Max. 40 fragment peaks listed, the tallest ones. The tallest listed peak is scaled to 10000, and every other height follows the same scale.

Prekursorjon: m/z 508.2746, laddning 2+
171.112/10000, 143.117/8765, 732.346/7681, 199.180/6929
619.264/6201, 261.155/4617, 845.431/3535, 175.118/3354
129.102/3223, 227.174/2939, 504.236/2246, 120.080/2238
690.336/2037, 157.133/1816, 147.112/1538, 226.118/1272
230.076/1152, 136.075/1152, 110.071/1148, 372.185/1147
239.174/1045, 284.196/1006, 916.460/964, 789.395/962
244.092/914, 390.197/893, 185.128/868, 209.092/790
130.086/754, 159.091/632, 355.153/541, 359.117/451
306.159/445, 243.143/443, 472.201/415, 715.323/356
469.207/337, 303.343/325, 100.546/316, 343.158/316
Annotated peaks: y1 +K 147.112, y2 +N 261.155, y3 +E 390.197, y4 +N 504.236, y5 +N[Deamidated] 619.264, y6 +I 732.346, y7 +I 845.431, y8 +A 916.460, b2 +VA 171.112, b3 +I 284.196, y1-H2O 129.102, y1-NH3 130.086, y2-H2O 243.143, y3-H2O 372.185, y6-NH3 715.323, a2 143.117, internal AI-CO 157.133, internal AI 185.128, internal II-CO 199.180, internal II 227.174, internal N[Deamidated]N 230.076, internal NE 244.092, internal IN[Deamidated]N 343.158, internal N[Deamidated]NE 359.117, internal IN[Deamidated]NE 472.201
Assignment: VAIIN[Deamidated]NENK
Probability: 90%
Lower-ranked matches: VAIINN[Deamidated]ENK [5%]
Localization is not certain.
Mods: deamidation on N5
Theoretical neutral mass: 1014.5346 Da
Precursor error: +0.1 ppm
Matched intensity: 81%
Backbone bonds with an ion: 8 of 8
Observed mass: 1014.535 Da
Residues whose order the peaks leave open: none

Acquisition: Species sampled: Saccharomycopsis capsularis. Experimental condition: strain: CBS5638; material: cells; treatment: sporulation; time: 24 days; medium: YM agar. The protein sample was treated with trypsin for digestion. What were the spectra measured on? Q Exactive. Multiply charged fragments may be listed at their singly charged m/z, since the data were charge-deconvoluted.